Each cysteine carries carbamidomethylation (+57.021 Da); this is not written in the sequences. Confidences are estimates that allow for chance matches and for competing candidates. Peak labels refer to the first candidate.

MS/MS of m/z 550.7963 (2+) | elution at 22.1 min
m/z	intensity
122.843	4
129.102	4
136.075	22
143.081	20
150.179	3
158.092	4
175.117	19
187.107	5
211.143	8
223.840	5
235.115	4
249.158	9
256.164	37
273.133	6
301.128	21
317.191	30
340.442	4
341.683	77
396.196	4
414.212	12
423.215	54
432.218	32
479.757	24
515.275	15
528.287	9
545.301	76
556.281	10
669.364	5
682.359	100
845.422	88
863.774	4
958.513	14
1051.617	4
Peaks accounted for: 682.359 y(6) | 845.422 y(7) | 341.683 y(6)++ | 545.301 y(5) | 423.215 y(7)++ | 256.164 b(3) | 432.218 y(4) | 317.191 y(3) | 479.757 y(8)++ | 136.075 imm Y | 301.128 int(YH) | 143.081 b(2) | 175.117 y(1) | 515.275 y(9)++ | 958.513 y(8) | 414.212 y(4)-H2O | 556.281 b(5) | 528.287 a(5) | 273.133 int(YH-CO) | 669.364 b(6) | 158.092 y(1)-NH3
Peptide call: AAIYHIDAAR (very high, 99%)
Theoretical neutral mass: 1099.5774 Da | Precursor error: +0.5 ppm | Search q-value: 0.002 | Protein match: mRNA-decapping enzyme 1 (dcap-1, Q9N363) | Species: Caenorhabditis elegans | Measured neutral mass: 1099.578 Da | Cleavage: one end was not made by the enzyme

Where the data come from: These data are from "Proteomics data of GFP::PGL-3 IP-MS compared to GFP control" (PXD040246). The sample comes from Caenorhabditis elegans. Sample conditions: material: embryos; treatment: heat stress (26 °C); extract: GFP-Trap immunoprecipitation. Digestion protease: trypsin. Acquired on Orbitrap Exploris 480 with HCD.